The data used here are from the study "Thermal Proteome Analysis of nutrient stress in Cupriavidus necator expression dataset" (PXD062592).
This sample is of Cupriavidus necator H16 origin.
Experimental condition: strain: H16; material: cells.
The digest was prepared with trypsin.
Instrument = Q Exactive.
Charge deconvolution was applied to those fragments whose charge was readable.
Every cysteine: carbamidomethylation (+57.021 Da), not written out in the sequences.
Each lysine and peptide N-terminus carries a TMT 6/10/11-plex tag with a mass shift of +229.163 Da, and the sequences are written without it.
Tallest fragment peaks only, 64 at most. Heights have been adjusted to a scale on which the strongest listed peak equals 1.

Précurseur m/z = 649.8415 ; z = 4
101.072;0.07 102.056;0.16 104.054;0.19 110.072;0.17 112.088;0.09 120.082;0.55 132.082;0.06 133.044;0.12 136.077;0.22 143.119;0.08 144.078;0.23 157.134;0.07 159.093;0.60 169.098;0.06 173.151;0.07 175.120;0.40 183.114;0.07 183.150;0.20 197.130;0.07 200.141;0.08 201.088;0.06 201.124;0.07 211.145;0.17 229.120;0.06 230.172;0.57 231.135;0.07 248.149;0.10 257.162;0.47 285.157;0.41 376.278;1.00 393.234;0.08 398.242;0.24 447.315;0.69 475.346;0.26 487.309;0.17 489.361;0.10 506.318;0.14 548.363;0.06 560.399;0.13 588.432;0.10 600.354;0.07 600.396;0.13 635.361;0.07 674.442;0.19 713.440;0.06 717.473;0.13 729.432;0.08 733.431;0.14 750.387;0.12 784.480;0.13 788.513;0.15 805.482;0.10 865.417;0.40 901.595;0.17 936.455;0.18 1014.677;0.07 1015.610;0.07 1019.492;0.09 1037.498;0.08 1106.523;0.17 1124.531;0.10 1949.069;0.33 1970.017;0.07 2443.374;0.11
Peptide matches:
* YIEDDATSWEAAPLMNLAK	very strong
Mods: only the fixed ones | Formula: C111[13C]8H184N24[15N]2O36S | Precursor mass error: +2.8 ppm | Cleavages seen: 14 of 18 | Source protein: Glucose-1-phosphate cytidylyltransferase (rfbF, Q0K7Q2) | Organism: Cupriavidus necator | Precursor neutral mass: 2595.337 Da | Stretches of unproven order: W9-A12, P13-L14
Interpreted peaks: 376.278 = y1 | 447.315 = y2 | 560.399 = y3 | 674.442 = y4 | 805.482 = y5 | 1015.610 = y7 | 393.234 = b1 | 506.318 = b2 | 635.361 = b3 | 750.387 = b4 | 865.417 = b5 | 936.455 = b6 | 1037.498 = b7 | 1124.531 = b8 | 1019.492 = b7-H2O | 1106.523 = b8-H2O | 102.056 = E immonium | 104.054 = M immonium | 136.077 = Y immonium | 159.093 = W immonium | 230.172 = whole tag